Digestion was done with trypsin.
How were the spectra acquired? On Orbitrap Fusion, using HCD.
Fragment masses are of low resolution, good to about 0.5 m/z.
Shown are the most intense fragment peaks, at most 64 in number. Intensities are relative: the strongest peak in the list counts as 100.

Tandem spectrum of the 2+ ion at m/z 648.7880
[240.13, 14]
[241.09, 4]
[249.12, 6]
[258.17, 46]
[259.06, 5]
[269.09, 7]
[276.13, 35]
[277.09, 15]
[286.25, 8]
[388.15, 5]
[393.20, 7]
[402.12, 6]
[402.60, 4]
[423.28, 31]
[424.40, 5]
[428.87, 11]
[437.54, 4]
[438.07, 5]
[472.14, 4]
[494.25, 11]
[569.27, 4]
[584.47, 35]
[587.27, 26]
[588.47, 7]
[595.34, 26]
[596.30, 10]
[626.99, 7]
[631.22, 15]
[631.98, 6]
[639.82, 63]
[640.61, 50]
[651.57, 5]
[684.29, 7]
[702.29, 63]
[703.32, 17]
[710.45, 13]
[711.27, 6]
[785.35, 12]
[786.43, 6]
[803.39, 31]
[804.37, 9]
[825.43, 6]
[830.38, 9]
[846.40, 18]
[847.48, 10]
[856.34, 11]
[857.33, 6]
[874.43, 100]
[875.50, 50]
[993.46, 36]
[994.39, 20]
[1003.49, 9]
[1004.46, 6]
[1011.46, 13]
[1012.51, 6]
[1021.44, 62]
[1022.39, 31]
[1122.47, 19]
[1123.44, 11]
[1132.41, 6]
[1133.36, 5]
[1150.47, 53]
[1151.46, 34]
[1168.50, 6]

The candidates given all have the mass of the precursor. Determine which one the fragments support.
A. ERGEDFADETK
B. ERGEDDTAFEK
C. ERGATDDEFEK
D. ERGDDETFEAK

B (ERGEDDTAFEK).

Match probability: 99%
Labelled peaks:
y2: 276.13
y3: 423.28
y4: 494.25
y5: 595.34
y6: 710.45
y7: 825.43
y9: 1011.46
y10++: 584.47
b2: 286.25
b4: 472.14
b5: 587.27
b6: 702.29
b7: 803.39
b8: 874.43
b9: 1021.44
b10: 1150.47
b2-NH3: 269.09
b5-H2O: 569.27
b6-H2O: 684.29
b7-H2O: 785.35
b8-H2O: 856.34
b9-H2O: 1003.49
b10-H2O: 1132.41
a2: 258.17
a8: 846.40
a10: 1122.47
prec-H2O++: 639.82
y3 isotope: 424.40
y5 isotope: 596.30
b6 isotope: 703.32
y6 isotope: 711.27
b7 isotope: 804.37
b8 isotope: 875.50
y9 isotope: 1012.51
b9 isotope: 1022.39
b10 isotope: 1151.46